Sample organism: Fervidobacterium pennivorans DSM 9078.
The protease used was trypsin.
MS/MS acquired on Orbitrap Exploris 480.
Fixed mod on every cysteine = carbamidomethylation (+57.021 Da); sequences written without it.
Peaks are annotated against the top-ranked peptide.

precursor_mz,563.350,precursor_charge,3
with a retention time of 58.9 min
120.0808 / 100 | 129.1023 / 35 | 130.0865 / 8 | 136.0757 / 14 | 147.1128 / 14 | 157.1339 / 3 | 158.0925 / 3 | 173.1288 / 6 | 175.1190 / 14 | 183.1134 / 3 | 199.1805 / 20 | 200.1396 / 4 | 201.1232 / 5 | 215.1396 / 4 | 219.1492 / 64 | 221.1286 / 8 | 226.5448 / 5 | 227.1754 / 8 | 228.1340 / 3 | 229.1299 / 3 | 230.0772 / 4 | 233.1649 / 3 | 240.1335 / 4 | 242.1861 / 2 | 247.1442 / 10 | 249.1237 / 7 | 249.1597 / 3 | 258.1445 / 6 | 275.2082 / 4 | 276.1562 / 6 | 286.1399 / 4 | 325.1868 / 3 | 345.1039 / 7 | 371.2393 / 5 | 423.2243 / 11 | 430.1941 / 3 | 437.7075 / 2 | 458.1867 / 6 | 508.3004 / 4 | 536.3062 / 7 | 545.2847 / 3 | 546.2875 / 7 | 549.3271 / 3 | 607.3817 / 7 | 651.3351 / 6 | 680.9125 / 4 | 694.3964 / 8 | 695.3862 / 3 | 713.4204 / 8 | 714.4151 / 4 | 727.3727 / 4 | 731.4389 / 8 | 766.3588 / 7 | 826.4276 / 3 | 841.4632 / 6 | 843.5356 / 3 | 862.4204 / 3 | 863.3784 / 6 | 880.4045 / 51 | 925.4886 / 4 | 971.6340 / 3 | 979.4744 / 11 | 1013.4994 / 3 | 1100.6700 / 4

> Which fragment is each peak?
147.11 y1; 275.21 y2; 843.54 y7; 971.63 y8; 1100.67 y9; 607.38 y10++; 680.91 y11++; 731.44 y12++; 227.18 b2; 129.10 y1-H2O; 130.09 y1-NH3; 199.18 a2; 120.08 Imm-F

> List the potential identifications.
{"LLTFIEKENIVLKK": "99%"}

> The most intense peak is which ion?
m/z 120.0808: Imm-F, the immonium ion of phenylalanine.